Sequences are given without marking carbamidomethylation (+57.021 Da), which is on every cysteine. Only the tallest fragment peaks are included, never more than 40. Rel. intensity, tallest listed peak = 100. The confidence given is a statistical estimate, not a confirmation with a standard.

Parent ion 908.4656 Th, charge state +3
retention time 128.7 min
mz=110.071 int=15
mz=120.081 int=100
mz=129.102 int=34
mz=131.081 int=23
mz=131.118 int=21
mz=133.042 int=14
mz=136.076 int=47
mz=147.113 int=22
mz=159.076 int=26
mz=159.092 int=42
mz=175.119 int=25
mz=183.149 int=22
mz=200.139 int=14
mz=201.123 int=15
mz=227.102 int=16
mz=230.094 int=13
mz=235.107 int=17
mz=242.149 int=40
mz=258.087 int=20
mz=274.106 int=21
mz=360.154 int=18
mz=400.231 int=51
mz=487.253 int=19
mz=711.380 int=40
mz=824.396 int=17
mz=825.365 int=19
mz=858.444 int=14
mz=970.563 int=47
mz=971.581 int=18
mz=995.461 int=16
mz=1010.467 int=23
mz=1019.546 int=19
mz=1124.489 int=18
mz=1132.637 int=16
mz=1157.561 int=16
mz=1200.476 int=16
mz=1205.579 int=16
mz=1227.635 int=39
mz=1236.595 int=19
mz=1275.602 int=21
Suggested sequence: IQWVDDTHAIGIFPCPASALEALAK
Match confidence: 90%
Mods: only the fixed ones
Formula: C124H191N31O36S
Precursor mass error: -1.4 ppm
Bond coverage: 6 of 24
Protein's organism: Mus musculus
Peak annotations: immonium F at 120.081, a3 at 400.231, y10 at 970.563, immonium W at 159.092, b2 at 242.149, y12 at 1227.635, y1-H2O at 129.102, internal AS at 159.076, internal AS-CO at 131.081, y1 at 147.113, b11 at 1236.595, b8 at 995.461, immonium H at 110.071, y2-NH3 at 201.123, y2-H2O at 200.139, immonium C(cam) at 133.042

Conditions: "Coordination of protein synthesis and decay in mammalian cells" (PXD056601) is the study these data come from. Sample from Mus musculus. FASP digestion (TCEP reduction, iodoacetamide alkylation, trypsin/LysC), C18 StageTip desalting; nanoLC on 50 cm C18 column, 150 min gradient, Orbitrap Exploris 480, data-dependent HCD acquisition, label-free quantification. The digestion used trypsin. MS instrument: Orbitrap Exploris 480 | fragmentation: HCD.